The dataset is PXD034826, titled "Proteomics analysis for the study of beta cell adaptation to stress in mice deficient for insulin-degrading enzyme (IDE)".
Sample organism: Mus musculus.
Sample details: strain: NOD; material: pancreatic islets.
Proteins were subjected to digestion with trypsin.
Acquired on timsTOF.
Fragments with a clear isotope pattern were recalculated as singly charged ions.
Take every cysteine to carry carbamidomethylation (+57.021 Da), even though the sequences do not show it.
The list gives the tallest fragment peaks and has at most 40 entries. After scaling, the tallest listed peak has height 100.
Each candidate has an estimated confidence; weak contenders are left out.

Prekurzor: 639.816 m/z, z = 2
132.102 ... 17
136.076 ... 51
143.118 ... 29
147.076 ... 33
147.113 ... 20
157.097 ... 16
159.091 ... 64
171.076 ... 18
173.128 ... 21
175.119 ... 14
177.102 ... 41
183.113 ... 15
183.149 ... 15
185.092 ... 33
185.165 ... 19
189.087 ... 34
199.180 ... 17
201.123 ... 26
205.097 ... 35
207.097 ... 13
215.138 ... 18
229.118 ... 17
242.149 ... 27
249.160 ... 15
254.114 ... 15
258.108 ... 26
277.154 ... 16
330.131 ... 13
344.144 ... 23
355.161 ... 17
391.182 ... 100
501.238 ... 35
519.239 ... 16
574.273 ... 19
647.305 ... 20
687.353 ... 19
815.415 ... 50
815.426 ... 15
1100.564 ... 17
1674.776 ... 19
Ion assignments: y2 +ST (207.10), y4 +PS (391.18), y5 +Q (519.24), b2 +GF (205.10), b6 (647.31), y2-H2O (189.09), y5-H2O (501.24), a2 (177.10), internal VDD (330.13), internal DDI (344.14)
Potential peptides:
#1 GFVDDIIQPSST	85%
#2 none of these	15%
Mods: none; Chemical formula: C56H87N13O21; Monoisotopic mass: 1277.6139 Da; Backbone bonds with an ion: 5 of 11; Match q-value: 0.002; Protein: Propionyl-CoA carboxylase beta chain, mitochondrial (Pccb, Q99MN9); Residues: 502-513; Species: Mus musculus; Termini: one end was not made by the enzyme; Residues the ladder does not order: G1-F2, V3-I6, P9-S10, S11-T12